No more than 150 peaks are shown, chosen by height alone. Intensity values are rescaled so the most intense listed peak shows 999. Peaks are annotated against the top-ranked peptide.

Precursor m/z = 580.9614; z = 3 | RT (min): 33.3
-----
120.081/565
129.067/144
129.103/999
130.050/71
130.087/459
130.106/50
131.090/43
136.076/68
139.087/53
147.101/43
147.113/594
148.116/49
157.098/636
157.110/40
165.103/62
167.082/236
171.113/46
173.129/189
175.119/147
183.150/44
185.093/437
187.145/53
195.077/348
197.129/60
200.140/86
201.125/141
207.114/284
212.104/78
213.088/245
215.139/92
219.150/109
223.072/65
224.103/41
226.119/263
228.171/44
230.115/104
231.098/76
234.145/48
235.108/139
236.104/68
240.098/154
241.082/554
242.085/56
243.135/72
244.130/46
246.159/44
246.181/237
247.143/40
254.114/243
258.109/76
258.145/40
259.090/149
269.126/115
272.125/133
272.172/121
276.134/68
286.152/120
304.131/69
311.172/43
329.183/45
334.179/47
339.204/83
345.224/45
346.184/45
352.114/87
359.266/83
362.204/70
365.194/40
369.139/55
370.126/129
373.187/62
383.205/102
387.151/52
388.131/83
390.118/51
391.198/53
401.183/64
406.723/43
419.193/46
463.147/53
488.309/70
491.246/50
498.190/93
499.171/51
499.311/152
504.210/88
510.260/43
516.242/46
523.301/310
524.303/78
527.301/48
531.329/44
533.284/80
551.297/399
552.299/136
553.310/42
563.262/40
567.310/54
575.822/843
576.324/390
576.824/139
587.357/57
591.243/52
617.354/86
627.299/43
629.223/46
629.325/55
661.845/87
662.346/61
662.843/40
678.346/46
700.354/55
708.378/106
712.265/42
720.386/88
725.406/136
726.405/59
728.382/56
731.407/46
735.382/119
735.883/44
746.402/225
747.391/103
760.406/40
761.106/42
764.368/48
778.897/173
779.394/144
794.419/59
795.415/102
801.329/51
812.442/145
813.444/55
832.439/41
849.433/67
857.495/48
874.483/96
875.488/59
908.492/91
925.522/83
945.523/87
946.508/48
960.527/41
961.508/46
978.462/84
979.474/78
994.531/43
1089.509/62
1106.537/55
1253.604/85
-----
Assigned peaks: 120.081 -> immonium F; 157.098 -> a2; 157.110 -> y1-H2O; 167.082 -> b2-H2O; 175.119 -> y1; 185.093 -> b2; 244.130 -> a3; 254.114 -> b3-H2O; 272.125 -> b3; 272.172 -> y2; 311.172 -> int(QLS-H2O); 329.183 -> int(QLS); 339.204 -> int(PQL); 391.198 -> a4; 401.183 -> b4-H2O; 406.723 -> y7^2; 419.193 -> b4; 499.311 -> y4; 504.210 -> int(PSFGD); 551.297 -> int(PEARP); 552.299 -> int(PEARP) iso1; 567.310 -> y10-NH3^2; 575.822 -> y10^2; 576.324 -> y10^2 iso1; 576.824 -> y10^2 iso2; 591.243 -> b6; 661.845 -> y12^2; 662.346 -> y12^2 iso1; 662.843 -> y12^2 iso2; 708.378 -> y6-NH3; 725.406 -> y6; 726.405 -> y6 iso1; 735.382 -> y13^2; 735.883 -> y13^2 iso1; 778.897 -> y14^2; 779.394 -> y14^2 iso1; 795.415 -> y7-NH3; 812.442 -> y7; 813.444 -> y7 iso1; 908.492 -> y8-NH3; 925.522 -> y8
Peptide: SPSFGDPQLSPEARPR
Est. probability: 99%
PTMs: none
Monoisotopic mass: 1739.8591 Da
Precursor mass error: +1.9 ppm
Taxon: Homo sapiens
Order not fixed by the main ion series: S1-P2, G5-D6, P7-Q8, P11-E12, A13-R14

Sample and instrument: The sample analysed here came from Homo sapiens. Sample conditions: material: primary hepatic stellate cells; treatment: vehicle (PBS); time: 1 h; extract: anti-His tag co-immunoprecipitation. For digestion, trypsin was used. Fragmentation: HCD; instrument: Orbitrap Fusion.